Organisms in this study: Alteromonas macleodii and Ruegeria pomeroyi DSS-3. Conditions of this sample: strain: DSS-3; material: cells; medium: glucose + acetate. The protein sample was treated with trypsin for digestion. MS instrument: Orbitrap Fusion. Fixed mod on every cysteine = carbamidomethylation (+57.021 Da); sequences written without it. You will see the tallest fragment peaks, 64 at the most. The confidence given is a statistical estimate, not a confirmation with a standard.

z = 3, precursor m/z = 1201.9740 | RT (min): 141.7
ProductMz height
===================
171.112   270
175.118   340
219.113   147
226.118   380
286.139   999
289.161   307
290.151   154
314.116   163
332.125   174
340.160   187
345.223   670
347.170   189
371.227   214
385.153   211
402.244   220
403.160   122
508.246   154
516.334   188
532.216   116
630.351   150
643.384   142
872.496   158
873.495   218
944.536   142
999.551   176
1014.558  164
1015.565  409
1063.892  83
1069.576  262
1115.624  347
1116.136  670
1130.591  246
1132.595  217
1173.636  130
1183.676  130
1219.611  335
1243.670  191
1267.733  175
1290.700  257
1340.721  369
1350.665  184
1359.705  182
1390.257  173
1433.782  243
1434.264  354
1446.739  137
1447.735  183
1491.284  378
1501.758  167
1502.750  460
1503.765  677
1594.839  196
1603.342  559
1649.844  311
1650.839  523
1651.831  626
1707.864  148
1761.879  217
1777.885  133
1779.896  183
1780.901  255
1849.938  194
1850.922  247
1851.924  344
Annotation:
mz,ion
286.139,b3
345.223,y3
1603.342,y30²⁺
1340.721,y25²⁺
1115.624,y21²⁺
175.118,y1
1649.844,b32-H2O²⁺
171.112,b2
1433.782,y27²⁺
1594.839,y30-NH3²⁺
340.160,internal PQN
999.551,y9
1390.257,y26²⁺
630.351,y6
1183.676,y11
Proposed peptide: VADLPQNSVTSFDLRPAPAQLAEIAQQLGLDGLR (0.90)
Calculated mass: 3602.9057 Da; Intensity explained: 30%; Bonds covered: 12 of 33; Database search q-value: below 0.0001; Source protein: DUF177 domain-containing protein (SPO2491, Q5LQJ8); Organism: Ruegeria pomeroyi; Residues the ladder does not order: V1-A2, P5-N7, T10-D13, L14-E23, I24-A25, Q26-L28, G29-D31, G32-L33